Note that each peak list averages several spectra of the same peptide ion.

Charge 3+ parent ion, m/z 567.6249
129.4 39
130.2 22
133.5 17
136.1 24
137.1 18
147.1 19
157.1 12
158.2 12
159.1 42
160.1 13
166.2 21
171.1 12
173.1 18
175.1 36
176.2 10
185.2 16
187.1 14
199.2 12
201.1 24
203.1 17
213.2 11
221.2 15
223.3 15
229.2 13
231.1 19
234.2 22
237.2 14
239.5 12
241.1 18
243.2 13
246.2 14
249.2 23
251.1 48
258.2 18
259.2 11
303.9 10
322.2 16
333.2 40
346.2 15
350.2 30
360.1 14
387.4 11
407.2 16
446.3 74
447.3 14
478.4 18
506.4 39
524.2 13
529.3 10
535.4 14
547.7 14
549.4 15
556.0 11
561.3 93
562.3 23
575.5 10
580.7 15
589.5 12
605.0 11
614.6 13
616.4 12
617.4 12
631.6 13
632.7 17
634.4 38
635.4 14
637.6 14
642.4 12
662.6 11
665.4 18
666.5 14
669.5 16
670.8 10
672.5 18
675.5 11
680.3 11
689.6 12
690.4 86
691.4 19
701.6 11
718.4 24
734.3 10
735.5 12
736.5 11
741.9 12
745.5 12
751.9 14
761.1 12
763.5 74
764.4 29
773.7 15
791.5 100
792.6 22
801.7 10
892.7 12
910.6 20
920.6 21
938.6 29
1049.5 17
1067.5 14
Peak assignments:
ion	m/z
y1	175.1
y2	246.2
y3	333.2
y4	446.3
y5	561.3
y6	690.4
y7	791.5
y8	938.6
y9	1067.5
b2	251.1
b3	350.2
b4	407.2
b6	634.4
b7	763.5
b8	910.6
y2-NH3	229.2
b6-H2O	616.4
a3	322.2
b5 or b9^2+	506.4
y4 iso1	447.3
y5 iso1	562.3
b6 iso1	635.4
y6 iso1	691.4
b7 iso1	764.4
y7 iso1	792.6
Shortlist:
1. IHVGVQEFTEDISAR [99%]
Mods: none | Intensity explained: 44% | Bonds covered: 12 of 14 | Order not shown by the fragments: I1-H2, V5-Q6

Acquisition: The origin of the sample is Zea mays. Fragmentation was carried out by HCD. Fragments were measured at unit resolution, so match them within 0.5 m/z.